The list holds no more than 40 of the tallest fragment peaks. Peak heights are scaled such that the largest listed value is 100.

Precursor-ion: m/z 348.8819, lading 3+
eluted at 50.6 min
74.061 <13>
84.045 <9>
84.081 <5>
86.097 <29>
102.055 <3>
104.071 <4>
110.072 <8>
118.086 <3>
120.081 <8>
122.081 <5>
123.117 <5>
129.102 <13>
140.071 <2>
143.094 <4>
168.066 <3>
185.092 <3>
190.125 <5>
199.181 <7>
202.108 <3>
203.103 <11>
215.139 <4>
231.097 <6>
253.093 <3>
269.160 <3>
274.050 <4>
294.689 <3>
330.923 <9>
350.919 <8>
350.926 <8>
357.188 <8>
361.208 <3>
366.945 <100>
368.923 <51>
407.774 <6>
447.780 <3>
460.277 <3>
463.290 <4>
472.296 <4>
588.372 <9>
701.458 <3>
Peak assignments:
118.086	y1 +V
361.208	y3 +DK
460.277	y4 +V
588.372	y5 +K
294.689	y5²⁺
701.458	y6 +I
407.774	y7²⁺ +L
472.296	y8²⁺ +E
231.097	b2 +TE
463.290	y8-H2O²⁺
74.061	a1
203.103	a2
84.045	imm(E-H2O)
84.081	imm(K-NH3)
86.097	imm(L/I)
102.055	imm(E)
Peptide: TELIKVDKV
How sure: 0.99
Other contenders: none in contention
Modifications: none | Share of listed intensity explained: 29% | Bond coverage: 7 of 8 | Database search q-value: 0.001 | Species: Homo sapiens | Order taken from the database: D7-K8

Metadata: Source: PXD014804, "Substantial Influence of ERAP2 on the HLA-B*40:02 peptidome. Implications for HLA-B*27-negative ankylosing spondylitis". The analysed material came from Homo sapiens. HLA class I peptides immunopurified from 1x10^9 cells with W6/32 antibody, eluted with 1% TFA, 5 kDa filtered; Reprosil C18-Aqua capillary column, 180 min 7-40% acetonitrile gradient, Q Exactive Plus data-dependent MS/MS. The sample: strain: HMy2.C1R transfected with HLA-B*40:02; material: B lymphoblastoid cells; extract: HLA class I-bound peptides (W6/32 immunoaffinity, acid elution). Was there a digestion step? No, the peptides were measured without protease treatment. The spectra were recorded with HCD fragmentation.